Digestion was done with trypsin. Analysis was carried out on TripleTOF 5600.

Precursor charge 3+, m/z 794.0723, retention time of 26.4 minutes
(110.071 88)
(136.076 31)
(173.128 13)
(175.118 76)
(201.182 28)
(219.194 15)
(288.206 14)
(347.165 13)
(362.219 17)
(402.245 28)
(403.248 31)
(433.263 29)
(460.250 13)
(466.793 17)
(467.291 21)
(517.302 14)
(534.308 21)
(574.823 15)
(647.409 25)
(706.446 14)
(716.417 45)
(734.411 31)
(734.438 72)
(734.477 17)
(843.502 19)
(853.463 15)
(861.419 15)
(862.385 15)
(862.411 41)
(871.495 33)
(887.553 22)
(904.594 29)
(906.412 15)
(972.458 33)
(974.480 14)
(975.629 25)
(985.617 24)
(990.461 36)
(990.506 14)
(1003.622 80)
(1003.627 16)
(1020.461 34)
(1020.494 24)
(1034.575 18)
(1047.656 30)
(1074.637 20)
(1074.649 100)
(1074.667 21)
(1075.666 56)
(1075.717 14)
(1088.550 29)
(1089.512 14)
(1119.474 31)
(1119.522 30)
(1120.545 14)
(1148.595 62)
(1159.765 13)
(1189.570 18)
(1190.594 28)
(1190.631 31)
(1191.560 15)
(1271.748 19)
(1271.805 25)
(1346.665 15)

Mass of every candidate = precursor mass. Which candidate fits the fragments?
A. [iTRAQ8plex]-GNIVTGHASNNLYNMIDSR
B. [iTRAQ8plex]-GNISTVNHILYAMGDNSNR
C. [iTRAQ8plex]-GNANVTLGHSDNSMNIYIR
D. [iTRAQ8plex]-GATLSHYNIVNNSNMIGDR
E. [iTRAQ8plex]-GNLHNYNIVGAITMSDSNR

Answer: D

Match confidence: confident
Peak identities: {"immonium H": 110.07, "y1": 175.12, "b5": 734.44, "b8": 1148.60, "b5-H2O": 716.42, "y9": 1020.46, "b6": 871.50, "immonium Y": 136.08, "y10": 1119.52, "b2": 433.26, "b4": 647.41, "b3": 534.31, "a6": 843.50, "b7": 1034.58, "y8": 906.41, "y12": 1346.67, "a5": 706.45, "y17 2+": 974.48, "y3": 347.17, "y4": 460.25}